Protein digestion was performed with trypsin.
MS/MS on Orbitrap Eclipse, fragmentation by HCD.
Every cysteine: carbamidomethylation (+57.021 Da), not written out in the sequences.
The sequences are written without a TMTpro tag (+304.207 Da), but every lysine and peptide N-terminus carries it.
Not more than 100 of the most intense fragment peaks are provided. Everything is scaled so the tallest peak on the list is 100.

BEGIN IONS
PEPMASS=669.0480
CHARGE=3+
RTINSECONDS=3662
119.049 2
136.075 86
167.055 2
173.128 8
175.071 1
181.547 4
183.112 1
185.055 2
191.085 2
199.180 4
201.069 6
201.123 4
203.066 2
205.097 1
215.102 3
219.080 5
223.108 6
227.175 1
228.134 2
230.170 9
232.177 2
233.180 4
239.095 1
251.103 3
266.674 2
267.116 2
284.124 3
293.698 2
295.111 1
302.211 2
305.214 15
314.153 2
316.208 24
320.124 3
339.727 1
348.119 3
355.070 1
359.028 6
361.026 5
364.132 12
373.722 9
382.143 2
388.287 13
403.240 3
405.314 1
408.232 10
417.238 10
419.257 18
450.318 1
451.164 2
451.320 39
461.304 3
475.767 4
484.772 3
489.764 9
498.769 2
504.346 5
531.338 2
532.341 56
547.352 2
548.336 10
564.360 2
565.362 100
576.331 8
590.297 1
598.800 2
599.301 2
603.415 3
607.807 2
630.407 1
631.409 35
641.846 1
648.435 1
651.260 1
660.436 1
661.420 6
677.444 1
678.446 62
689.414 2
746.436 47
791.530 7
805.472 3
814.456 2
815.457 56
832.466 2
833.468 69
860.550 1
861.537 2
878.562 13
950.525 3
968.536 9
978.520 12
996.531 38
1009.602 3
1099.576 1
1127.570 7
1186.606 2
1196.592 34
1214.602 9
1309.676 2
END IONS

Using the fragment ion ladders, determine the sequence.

The uncharged mass of the precursor at m/z 669.0480 (3+) is 2004.122 Da.

y ladder, read from the C-terminal end, beginning with water plus a proton (19.018):
y1 451.320: +432.302 = K(+304.21)
y2 565.362: +114.042 = N
y3 678.446: +113.084 = L/I
y4 791.530: +113.084 = L/I
y5 878.562: +87.032 = S
y6 1009.602: +131.040 = M
Interval from the last y ion to the full peptide (MH+): 995.53 = a stretch of undetermined residues

The b series is read from the N-terminus and starts from a proton (1.007):
b1 419.257: +418.250 = N with the terminal +304.21
b2 532.341: +113.084 = L/I
b3 631.409: +99.068 = V
b4 746.436: +115.027 = D
b5 833.468: +87.032 = S
b6 996.531: +163.063 = Y
b7 1127.570: +131.039 = M
b8 1214.602: +87.032 = S

Sequence matched: NLVDSYMSIINK (theoretical mass 2004.121 Da). The masses do not tell L from I, so that choice is not read from the ladders.

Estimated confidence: 0.99
Interpreted peaks: 451.320 [y1]; 565.362 [y2]; 678.446 [y3]; 339.727 [y3++]; 791.530 [y4]; 878.562 [y5]; 1009.602 [y6]; 419.257 [b1]; 532.341 [b2]; 631.409 [b3]; 746.436 [b4]; 833.468 [b5]; 996.531 [b6]; 1127.570 [b7]; 1214.602 [b8]; 547.352 [y2-H2O]; 548.336 [y2-NH3]; 660.436 [y3-H2O]; 661.420 [y3-NH3]; 860.550 [y5-H2O]; 861.537 [y5-NH3]; 815.457 [b5-H2O]; 978.520 [b6-H2O]; 1196.592 [b8-H2O]; 1309.676 [b9-H2O]; 504.346 [a2]; 603.415 [a3]; 805.472 [a5]; 968.536 [a6]; 1099.576 [a7]; 1186.606 [a8]; 173.128 [int. SI-CO]; 175.071 [int. DS-CO]; 183.112 [int. SI-H2O]; 185.055 [int. DS-H2O]; 191.085 [int. MS-CO]; 199.180 [int. II-CO]; 201.069 [int. MS-H2O]; 201.123 [int. SI]; 203.066 [int. DS]; 215.102 [int. VD]; 219.080 [int. MS]; 223.108 [int. SY-CO]; 227.175 [int. II]; 228.134 [int. IN]; 251.103 [int. SY]; 267.116 [int. YM-CO]; 295.111 [int. YM]; 364.132 [int. SYM-H2O]; 382.143 [int. SYM]; 136.075 [imm(Y)]; 305.214 [tag ion]